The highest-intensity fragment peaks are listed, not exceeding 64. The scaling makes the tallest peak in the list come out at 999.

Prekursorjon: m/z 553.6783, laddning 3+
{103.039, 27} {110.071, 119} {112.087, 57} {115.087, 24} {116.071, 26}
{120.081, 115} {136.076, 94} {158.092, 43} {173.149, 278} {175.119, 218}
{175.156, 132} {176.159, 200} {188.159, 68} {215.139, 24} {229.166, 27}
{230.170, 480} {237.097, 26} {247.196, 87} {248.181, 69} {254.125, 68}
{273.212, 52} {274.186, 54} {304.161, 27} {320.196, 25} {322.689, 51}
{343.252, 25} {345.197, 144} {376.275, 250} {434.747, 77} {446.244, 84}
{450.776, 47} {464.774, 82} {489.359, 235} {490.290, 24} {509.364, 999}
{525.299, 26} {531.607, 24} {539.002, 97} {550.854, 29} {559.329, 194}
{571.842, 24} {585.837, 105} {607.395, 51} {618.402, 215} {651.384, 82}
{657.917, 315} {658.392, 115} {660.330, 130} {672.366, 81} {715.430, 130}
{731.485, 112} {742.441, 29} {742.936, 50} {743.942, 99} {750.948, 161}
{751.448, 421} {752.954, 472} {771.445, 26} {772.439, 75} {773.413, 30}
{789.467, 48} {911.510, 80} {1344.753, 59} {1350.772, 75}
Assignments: [(376.28, "y1 +K(tmt)"), (489.36, "y2 +L"), (618.40, "y3 +E"), (731.49, "y4 +I"), (550.85, "y7^2+ +VNR"), (607.40, "y8^2+ +L"), (657.92, "y9^2+ +T"), (345.20, "b1 +(tmt)-D"), (446.24, "b2 +T"), (559.33, "b3 +L"), (658.39, "b4 +V"), (772.44, "b5 +N"), (464.77, "b6^2+ +R"), (585.84, "b8^2+ +IE"), (911.51, "b6-17"), (112.09, "Imm-R-17"), (230.17, "whole tag")]
Candidate: (tmt)-DTLVNRIELK(tmt) (0.99)
Calculated monoisotopic mass: 1658.0133 Da
Mass error: -0.1 ppm
Share of listed intensity explained: 34%
Bond coverage: 9 of 9
Protein's organism: Aequorea victoria
Measured neutral mass: 1658.013 Da
Specificity: one end was not made by the enzyme
Stretches of unproven order: none

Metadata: Sample origin: Plasmodium falciparum. The study characterises the rhoptry protein ARO and its interacting protein AIP in Plasmodium falciparum and their role in red blood cell invasion. Proximity biotinylation (DiQ-BioID) was used: parasites expressing PfAIP-2xFKBP-GFP and a mCherry-FRB-BirA* ligase were split into rapalog-treated and untreated cultures, biotinylated proteins were enriched and compared by TMT labelling. Conditions of this sample: material: schizont-infected erythrocytes; genotype: PfAIP-2xFKBP-GFP with mCherry-FRB-BirA* ligase; extract: streptavidin enrichment of biotinylated proteins; method: TMT labelling, nanoLC-MS/MS Q Exactive Plus, positive DDA; mixed samples: rapalog-treated and untreated. Enzymatic digestion was performed using trypsin.